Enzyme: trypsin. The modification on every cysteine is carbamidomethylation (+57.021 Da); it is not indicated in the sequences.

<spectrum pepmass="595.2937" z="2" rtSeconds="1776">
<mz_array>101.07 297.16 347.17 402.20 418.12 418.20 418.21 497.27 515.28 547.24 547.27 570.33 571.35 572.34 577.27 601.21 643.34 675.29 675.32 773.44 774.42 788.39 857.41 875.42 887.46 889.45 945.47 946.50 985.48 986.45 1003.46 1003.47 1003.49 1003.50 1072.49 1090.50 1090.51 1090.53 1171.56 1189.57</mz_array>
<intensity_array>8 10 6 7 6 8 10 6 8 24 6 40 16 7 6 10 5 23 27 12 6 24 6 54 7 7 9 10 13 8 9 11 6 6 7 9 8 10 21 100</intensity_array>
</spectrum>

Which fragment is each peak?
418.21 = y4 | 547.24 = y5 +E | 675.32 = y6 +Q | 788.39 = y7 +L | 875.42 = y8 +S | 1003.47 = y9 +Q | 1090.51 = y10 +S | 402.20 = b4 | 515.28 = b5 +L | 643.34 = b6 +Q | 857.41 = y8-H2O | 985.48 = y9-H2O | 986.45 = y9-NH3 | 1072.49 = y10-H2O | 297.16 = b3-H2O | 497.27 = b5-H2O | 101.07 = imm Q

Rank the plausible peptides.
VSQSLQEAGDR, confident, 99%